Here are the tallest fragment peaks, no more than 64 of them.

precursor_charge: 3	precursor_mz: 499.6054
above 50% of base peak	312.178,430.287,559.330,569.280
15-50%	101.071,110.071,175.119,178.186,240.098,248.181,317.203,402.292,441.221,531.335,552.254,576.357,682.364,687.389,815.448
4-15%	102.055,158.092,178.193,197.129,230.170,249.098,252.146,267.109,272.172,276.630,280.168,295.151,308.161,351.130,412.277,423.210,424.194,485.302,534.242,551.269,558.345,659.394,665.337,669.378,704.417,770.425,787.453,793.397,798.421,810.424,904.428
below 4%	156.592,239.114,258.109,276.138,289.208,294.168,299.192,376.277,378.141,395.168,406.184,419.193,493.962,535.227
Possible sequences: {"[TMT6plex]-SLEQQLQEHR": "99%"}
Modifications: a TMT 6/10/11-plex tag on the N-terminus | Theoretical neutral mass: 1495.7946 Da | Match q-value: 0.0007 | From protein: Serine/threonine-protein kinase SIK2 (SIK2, Q9H0K1) | Measured neutral mass: 1495.794 Da
What each peak is: {"Imm-Q": 101.071, "Imm-E": 102.055, "Imm-H": 110.071, "y2 2+": 156.592, "y1-NH3": 158.092, "y1": 175.119, "intact tag": 230.170, "int(EH-CO)": 239.114, "int(EQ-H2O)": 240.098, "int(EH-H2O)": 249.098, "int(EQ)": 258.109, "int(EH)": 267.109, "y4-H2O 2+": 276.138, "y4-NH3 2+": 276.630, "a1": 289.208, "y2-H2O": 294.168, "y2-NH3": 295.151, "y2": 312.178, "b1": 317.203, "int(QEH)": 395.168, "a2": 402.292, "b2-H2O": 412.277, "y3-H2O": 423.210, "y3-NH3": 424.194, "b2": 430.287, "y3": 441.221, "a3": 531.335, "y4-H2O": 551.269, "y4-NH3": 552.254, "b3": 559.330, "y4": 569.280, "a4": 659.394, "y5-NH3": 665.337, "b4-H2O": 669.378, "y5": 682.364, "b4": 687.389, "a5": 787.453, "y6-NH3": 793.397, "b5-NH3": 798.421, "y6": 810.424, "b5": 815.448}

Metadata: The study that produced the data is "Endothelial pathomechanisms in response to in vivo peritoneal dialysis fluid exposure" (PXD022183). The biological material was derived from Homo sapiens. Enzyme: trypsin. The spectra come from Q Exactive, and fragmentation was by HCD.